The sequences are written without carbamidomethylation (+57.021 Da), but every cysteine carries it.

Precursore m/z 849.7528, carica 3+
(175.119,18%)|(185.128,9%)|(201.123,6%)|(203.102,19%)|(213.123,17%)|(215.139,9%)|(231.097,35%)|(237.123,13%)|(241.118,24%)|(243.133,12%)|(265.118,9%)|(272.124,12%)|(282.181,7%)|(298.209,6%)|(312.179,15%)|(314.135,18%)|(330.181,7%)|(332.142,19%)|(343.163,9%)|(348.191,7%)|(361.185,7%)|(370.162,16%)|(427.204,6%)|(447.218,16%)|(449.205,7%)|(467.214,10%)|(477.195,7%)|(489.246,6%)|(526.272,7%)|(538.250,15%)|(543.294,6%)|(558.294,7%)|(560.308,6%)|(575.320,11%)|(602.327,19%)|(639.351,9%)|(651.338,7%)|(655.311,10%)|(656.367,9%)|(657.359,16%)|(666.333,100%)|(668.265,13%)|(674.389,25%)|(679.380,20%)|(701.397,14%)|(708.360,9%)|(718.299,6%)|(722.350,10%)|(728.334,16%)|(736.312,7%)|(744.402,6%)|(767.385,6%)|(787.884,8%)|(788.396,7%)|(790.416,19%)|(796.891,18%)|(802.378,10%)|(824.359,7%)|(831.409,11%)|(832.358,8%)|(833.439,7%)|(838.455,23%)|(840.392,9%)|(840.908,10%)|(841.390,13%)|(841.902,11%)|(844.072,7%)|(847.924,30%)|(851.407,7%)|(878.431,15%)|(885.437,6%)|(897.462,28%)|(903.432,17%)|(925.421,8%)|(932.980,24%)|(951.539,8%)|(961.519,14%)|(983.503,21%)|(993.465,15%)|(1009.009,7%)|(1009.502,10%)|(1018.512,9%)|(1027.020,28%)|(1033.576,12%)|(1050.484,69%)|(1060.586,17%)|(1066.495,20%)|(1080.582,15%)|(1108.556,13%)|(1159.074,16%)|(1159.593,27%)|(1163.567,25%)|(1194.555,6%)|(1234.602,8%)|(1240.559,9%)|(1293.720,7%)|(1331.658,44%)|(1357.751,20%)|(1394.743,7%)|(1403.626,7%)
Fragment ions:
y1 175.119
y3 361.185
y4 489.246
y5 602.327
y6 701.397
y7 838.455
y8 951.539
y9 1080.582
y12 1394.743
y14++ 790.416
y15++ 847.924
y16++ 897.462
y17++ 932.980
y18++ 983.503
y19++ 1027.020
y20++ 1108.556
y21++ 1159.074
b2 231.097
b3 332.142
y19-NH3++ 1018.512
b3-H2O 314.135
b4-H2O 477.195
b7-H2O 736.312
a2 203.102
prec-NH3+++ 844.072
Leading candidate: TETYSTAVDGQTNVEIHVLQGER, 99%
Mods: none; Chemical formula: C107H171N31O41; Calculated monoisotopic mass: 2546.2249 Da; Error: +4.6 ppm; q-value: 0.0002
Further peaks fit a co-eluting peptide: AAEAPTVVLM[+15.9949]AGLQGAGK, charge 2, m/z 850.46; its peaks: b3 272.124, b4 343.163, y10 961.519, y11 1060.586, y14 1357.751

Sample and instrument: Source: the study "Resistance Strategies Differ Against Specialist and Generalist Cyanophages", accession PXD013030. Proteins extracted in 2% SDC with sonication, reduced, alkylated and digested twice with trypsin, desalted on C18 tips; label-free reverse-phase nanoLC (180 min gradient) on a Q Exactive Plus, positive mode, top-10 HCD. The sample: organism: Synechococcus; treatment: uninfected. Proteins were proteolysed with trypsin. Fragmentation technique: HCD.